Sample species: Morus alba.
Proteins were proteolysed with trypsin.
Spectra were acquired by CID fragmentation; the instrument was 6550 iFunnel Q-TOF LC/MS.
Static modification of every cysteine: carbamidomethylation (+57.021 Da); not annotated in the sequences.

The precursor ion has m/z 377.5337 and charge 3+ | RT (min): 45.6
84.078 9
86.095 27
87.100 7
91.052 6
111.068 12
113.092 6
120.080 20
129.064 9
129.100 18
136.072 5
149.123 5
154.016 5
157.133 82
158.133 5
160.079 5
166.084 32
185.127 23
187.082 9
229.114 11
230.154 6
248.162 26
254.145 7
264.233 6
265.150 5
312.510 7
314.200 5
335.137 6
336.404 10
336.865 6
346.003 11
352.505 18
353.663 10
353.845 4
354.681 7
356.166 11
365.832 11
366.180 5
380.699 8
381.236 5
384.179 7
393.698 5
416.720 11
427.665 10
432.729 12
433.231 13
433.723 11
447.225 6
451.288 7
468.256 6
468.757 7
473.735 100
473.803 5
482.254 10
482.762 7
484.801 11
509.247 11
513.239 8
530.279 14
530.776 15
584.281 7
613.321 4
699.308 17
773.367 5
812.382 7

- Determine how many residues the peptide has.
  The peptide has 10 residues.

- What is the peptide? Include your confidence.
  - ALDAFHLDTK - 0.95

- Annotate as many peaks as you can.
    248.16 y2 +TK
  613.32 y5 +HLD
  380.70 y6 2+ +F
  473.74 y8 2+ +DA
  530.28 y9 2+ +L
  185.13 b2 +AL
  230.15 y2-H2O
  157.13 a2
  447.23 internal LDAF
  86.10 Imm-L/I
  120.08 Imm-F
  87.10 Imm-L/I isotope

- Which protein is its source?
  Serine hydroxymethyltransferase (L484_004124, W9SNS7, Morus notabilis), residues 145 to 154.

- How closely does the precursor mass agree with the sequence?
  That is an error of +2.2 ppm, since the calculated m/z is 377.5329.

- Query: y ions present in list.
  y2, y5, y6, y8 and y9.

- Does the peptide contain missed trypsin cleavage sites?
  No missed cleavages.